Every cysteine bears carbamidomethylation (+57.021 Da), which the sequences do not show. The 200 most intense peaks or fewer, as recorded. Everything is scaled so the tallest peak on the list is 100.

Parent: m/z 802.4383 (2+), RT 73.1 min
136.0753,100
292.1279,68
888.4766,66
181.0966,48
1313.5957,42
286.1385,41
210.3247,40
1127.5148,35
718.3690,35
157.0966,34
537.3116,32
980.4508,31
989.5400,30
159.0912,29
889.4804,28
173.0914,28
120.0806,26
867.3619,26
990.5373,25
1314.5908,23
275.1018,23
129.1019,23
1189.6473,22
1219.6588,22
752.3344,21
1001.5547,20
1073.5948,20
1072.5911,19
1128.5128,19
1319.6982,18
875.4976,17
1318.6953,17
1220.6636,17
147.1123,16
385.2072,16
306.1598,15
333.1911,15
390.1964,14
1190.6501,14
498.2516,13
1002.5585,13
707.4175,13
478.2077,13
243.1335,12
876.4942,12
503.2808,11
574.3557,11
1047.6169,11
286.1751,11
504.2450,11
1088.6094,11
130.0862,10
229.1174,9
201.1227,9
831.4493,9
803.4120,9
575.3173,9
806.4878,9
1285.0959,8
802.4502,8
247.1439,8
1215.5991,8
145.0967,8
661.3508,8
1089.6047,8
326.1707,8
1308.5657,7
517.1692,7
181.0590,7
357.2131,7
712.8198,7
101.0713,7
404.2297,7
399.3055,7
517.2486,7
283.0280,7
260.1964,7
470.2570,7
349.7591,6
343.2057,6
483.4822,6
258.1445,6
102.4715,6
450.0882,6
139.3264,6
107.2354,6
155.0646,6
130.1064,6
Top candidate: GVEVFAIGIGSALNEK
Est. probability: 99%
Runners-up: nothing close
Formula: C72H118N18O23; Precursor error: +0.2 ppm; Source protein: Uncharacterized protein LOC116307005 (LOC116307005, A0A6P8J4T9); Location: 508-523; Neutral mass: 1602.862 Da
Labelled peaks:
F immonium	120.0806
a2	129.1019
y1-NH3	130.0862
a2 isotope	130.1064
y1	147.1123
b2	157.0966
a3	258.1445
b3	286.1385
a4	357.2131
b4	385.2072
y3	390.1964
y4	503.2808
y6	661.3508
y7	718.3690
y8	831.4493
y9	888.4766
y9 isotope	889.4804
y10	1001.5547
y10 isotope	1002.5585
y11	1072.5911
y11 isotope	1073.5948
y12	1219.6588
y12 isotope	1220.6636

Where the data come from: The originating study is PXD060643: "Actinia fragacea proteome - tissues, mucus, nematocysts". Species of origin: Actinia fragacea. Conditions of this sample: material: nematocysts; extract: SDT buffer protein extract, trypsin digest. Digestion protease: trypsin. Which instrument? Q Exactive HF.